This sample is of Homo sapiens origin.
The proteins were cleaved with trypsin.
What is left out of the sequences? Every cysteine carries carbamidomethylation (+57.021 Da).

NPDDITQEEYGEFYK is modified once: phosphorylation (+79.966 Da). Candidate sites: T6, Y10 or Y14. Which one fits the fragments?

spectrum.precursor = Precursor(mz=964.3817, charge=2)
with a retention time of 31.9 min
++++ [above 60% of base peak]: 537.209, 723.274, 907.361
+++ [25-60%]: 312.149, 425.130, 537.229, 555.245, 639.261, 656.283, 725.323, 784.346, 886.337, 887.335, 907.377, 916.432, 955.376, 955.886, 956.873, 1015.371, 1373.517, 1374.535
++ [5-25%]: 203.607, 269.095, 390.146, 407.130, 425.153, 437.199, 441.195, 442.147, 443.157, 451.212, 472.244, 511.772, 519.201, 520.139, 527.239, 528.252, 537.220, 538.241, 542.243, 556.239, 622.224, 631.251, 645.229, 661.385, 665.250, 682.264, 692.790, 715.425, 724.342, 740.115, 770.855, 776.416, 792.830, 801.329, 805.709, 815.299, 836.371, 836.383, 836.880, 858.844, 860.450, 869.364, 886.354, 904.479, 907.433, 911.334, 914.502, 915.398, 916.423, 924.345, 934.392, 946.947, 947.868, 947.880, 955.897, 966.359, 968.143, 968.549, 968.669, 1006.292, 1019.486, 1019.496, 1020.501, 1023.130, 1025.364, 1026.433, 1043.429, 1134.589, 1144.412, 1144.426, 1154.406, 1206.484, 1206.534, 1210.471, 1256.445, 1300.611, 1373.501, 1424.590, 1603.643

The modification sits at Y14, so the peptide is NPDDITQEEYGEFY[+79.9663]K. Y14 accounts for y(2) at 390.146, y(3) at 537.209 and y(5) at 723.274, which Y10 cannot do. The site that agrees with y(3) at 537.209, b(6) at 656.283 and y(5) at 723.274 is Y14 and not T6.

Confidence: very strong
Fragment annotation:
- y(2), 390.15
- b(4)-NH3, 425.13
- internal PDDI, 441.20
- y(3)-H2O, 519.20
- y(3), 537.21
- b(5)-H2O, 537.23
- internal PDDIT, 542.24
- b(5), 555.25
- b(6)-NH3, 639.26
- b(6), 656.28
- y(5), 723.27
- b(7), 784.35
- y(12)^2, 801.33
- y(13)^2, 858.84
- y(6), 886.34
- y(14)^2, 907.36
- p-H3PO4^2, 915.40
- p-H2O^2, 955.38
- p-NH3^2, 955.89
- y(7), 1015.37
- y(8), 1144.43
- y(10), 1373.52
- b(12)-NH3, 1374.54